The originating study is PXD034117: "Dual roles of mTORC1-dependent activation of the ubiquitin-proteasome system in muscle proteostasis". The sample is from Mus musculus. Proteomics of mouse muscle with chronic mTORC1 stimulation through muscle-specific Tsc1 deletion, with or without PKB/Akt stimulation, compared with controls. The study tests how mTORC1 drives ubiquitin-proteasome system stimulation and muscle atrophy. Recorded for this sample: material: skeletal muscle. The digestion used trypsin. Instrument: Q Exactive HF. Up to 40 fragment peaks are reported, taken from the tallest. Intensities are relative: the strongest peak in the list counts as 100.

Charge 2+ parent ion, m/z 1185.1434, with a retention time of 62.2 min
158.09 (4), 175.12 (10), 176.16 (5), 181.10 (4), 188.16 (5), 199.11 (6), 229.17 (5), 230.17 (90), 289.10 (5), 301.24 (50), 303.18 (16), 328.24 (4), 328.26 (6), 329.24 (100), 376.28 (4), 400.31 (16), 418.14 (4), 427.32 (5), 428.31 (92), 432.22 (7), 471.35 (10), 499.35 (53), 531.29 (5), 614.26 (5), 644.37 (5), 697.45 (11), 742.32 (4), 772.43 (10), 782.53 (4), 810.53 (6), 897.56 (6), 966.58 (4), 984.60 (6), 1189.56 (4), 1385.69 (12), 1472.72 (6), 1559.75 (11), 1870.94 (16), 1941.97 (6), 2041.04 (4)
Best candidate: (tmt)-VVAPTISSPVC(cam)QEQLVEAGR
Probability: 99%
Other candidates: n/a
Modifications: a TMT 6/10/11-plex tag on the N-terminus and carbamidomethylation on C11
Elemental formula: C99[13C]4H174N27[15N]O33S
Calculated monoisotopic mass: 2368.2623 Da
Mass error: +4.2 ppm
Explained intensity: 95%
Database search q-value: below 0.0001
Fragment assignments: {"329.24": "b1", "428.31": "b2", "230.17": "tag ion", "499.35": "b3", "301.24": "a1", "400.31": "a2", "303.18": "y3", "1870.94": "y17", "1385.69": "y12", "697.45": "b5", "1559.75": "y14", "471.35": "a3", "175.12": "y1", "772.43": "y7", "432.22": "y4", "1472.72": "y13", "1941.97": "y18", "810.53": "b6", "897.56": "b7", "199.11": "internal PT", "984.60": "b8", "614.26": "internal PVC(cam)QE", "531.29": "y5", "289.10": "internal C(cam)Q", "644.37": "y6", "966.58": "b8-H2O", "1189.56": "y10", "181.10": "internal PT-H2O", "782.53": "a6", "2041.04": "y19", "418.14": "internal C(cam)QE", "158.09": "y1-NH3", "742.32": "internal PVC(cam)QEQ"}